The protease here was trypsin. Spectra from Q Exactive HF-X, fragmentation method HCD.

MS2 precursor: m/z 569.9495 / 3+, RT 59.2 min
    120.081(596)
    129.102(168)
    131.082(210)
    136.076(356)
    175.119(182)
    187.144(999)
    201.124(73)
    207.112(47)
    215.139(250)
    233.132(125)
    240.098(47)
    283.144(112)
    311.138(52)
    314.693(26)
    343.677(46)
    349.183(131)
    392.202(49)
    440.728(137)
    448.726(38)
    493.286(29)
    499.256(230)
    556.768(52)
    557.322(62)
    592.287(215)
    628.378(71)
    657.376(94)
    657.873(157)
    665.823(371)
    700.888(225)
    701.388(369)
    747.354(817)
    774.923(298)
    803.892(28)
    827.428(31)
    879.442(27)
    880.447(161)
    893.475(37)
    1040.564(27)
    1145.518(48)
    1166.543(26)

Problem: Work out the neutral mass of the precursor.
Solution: Result 1706.827 Da; calc: (m/z − 1.00728) × 3.

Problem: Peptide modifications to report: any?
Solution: Modifications to report: none.

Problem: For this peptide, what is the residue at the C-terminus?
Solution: Arginine, written R.

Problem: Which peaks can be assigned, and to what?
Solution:
y1	175.119
y3	349.183
y8^2	499.256
y9^2	556.768
y10^2	592.287
y11^2	665.823
y12^2	747.354
y13^2	803.892
b2	215.139
y10-NH3	1166.543
a2	187.144
internal-YF-CO	283.144
internal-YF	311.138
Imm-F	120.081
Imm-Y	136.076

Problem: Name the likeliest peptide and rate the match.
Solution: TLYFADTYLRDSSR
Match confidence: very strong

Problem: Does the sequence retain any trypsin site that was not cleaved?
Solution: No cut occurred after R10, so the count is 1.

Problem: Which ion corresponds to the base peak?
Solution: The m/z 187.144 peak is a2, meaning the first 2 residues (TL), charge 1+, minus CO.

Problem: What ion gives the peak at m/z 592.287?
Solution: The signal at m/z 592.287 is annotated y10^2: the last 10 residues (ADTYLRDSSR), charge 2+.